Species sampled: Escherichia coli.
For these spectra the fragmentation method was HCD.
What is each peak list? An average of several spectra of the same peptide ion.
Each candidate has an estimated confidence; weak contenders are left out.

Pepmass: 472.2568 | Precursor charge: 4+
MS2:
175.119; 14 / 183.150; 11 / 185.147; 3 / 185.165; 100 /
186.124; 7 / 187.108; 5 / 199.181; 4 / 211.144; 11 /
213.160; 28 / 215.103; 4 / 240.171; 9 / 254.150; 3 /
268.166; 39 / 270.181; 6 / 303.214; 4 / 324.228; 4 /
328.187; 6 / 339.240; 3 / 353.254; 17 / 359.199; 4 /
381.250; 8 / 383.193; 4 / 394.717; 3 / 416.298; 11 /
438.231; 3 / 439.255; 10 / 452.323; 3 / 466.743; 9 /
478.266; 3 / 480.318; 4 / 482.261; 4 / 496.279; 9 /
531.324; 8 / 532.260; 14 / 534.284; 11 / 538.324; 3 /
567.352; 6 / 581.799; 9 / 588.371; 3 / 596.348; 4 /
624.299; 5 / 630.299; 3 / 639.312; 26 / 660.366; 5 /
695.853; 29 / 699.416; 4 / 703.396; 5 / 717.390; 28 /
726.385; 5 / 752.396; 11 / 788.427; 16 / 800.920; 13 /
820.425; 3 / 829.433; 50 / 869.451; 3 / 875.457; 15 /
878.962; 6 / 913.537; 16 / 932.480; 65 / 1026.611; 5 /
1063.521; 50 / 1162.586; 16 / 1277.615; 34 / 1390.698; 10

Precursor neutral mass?
Neutral mass = 4 × (m/z − 1.00728) = 1884.998 Da.

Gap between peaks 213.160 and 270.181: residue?
The spacing of 57.021 matches glycine (G), whose residue mass is 57.021.

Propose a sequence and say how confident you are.
1. LVGP(ox)LIDVMGSAGEDLKR - confident, 99%

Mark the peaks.
m/z 175.119: y1
m/z 303.214: y2
m/z 416.298: y3
m/z 531.324: y4
m/z 660.366: y5
m/z 717.390: y6
m/z 359.199: y6 2+
m/z 788.427: y7
m/z 394.717: y7 2+
m/z 875.457: y8
m/z 438.231: y8 2+
m/z 932.480: y9
m/z 466.743: y9 2+
m/z 1063.521: y10
m/z 532.260: y10 2+
m/z 1162.586: y11
m/z 581.799: y11 2+
m/z 1277.615: y12
m/z 639.312: y12 2+
m/z 1390.698: y13
m/z 695.853: y13 2+
m/z 752.396: y14 2+
m/z 213.160: b2
m/z 270.181: b3
m/z 185.165: a2
m/z 187.108: int. DV-CO
m/z 215.103: int. DV
m/z 328.187: int. IDV

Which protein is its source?
Alanine--tRNA ligase (alaS, P00957), residues 334 to 351.